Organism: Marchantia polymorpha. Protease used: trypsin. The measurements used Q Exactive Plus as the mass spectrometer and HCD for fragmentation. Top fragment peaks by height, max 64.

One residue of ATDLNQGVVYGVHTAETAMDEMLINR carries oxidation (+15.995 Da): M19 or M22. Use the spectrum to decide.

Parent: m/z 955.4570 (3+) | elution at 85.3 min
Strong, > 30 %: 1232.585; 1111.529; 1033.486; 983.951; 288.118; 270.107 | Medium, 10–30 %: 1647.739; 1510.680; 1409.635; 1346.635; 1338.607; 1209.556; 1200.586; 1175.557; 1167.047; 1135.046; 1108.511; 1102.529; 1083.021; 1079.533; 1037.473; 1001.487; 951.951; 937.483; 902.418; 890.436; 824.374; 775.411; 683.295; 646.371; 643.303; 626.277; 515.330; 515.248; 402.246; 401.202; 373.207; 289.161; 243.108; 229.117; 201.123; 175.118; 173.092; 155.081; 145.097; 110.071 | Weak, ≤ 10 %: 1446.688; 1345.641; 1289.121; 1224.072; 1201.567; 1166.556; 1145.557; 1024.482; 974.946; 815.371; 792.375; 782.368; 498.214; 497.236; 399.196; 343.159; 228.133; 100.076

So it is M19: ATDLNQGVVYGVHTAETAM[Oxidation]DEMLINR. For y5 at 646.371, y6 at 775.411 and y7 at 890.436, M19 gives a match and placement on M22 gives none.

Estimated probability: 99%
Peak annotations: 175.118 is y1 | 289.161 is y2 | 402.246 is y3 | 515.330 is y4 | 646.371 is y5 | 775.411 is y6 | 890.436 is y7 | 1037.473 is y8 | 1108.511 is y9 | 1209.556 is y10 | 1338.607 is y11 | 1409.635 is y12 | 1510.680 is y13 | 1647.739 is y14 | 824.374 is y14^2 | 902.418 is y16^2 | 983.951 is y17^2 | 1033.486 is y18^2 | 1083.021 is y19^2 | 1111.529 is y20^2 | 1175.557 is y21^2 | 1232.585 is y22^2 | 1289.121 is y23^2 | 1346.635 is y24^2 | 173.092 is b2 | 288.118 is b3 | 401.202 is b4 | 515.248 is b5 | 643.303 is b6 | 1145.557 is y10-CH4SO | 1345.641 is y12-CH4SO | 1446.688 is y13-CH4SO | 792.375 is y14-CH4SO^2 | 815.371 is y14-H2O^2 | 951.951 is y17-CH4SO^2 | 974.946 is y17-H2O^2 | 1001.487 is y18-CH4SO^2 | 1024.482 is y18-H2O^2 | 1079.533 is y20-CH4SO^2 | 1102.529 is y20-H2O^2 | 1166.556 is y21-H2O^2 | 1167.047 is y21-NH3^2 | 1224.072 is y22-NH3^2 | 155.081 is b2-H2O | 270.107 is b3-H2O | 497.236 is b5-H2O | 498.214 is b5-NH3 | 626.277 is b6-NH3 | 683.295 is b7-NH3 | 782.368 is b8-NH3 | 1200.586 is b12-NH3 | 145.097 is a2 | 373.207 is a4 | 201.123 is int. DL-CO | 228.133 is int. LN | 229.117 is int. DL | 243.108 is int. NQ | 343.159 is int. DLN | 399.196 is int. NQGV | 110.071 is Imm-H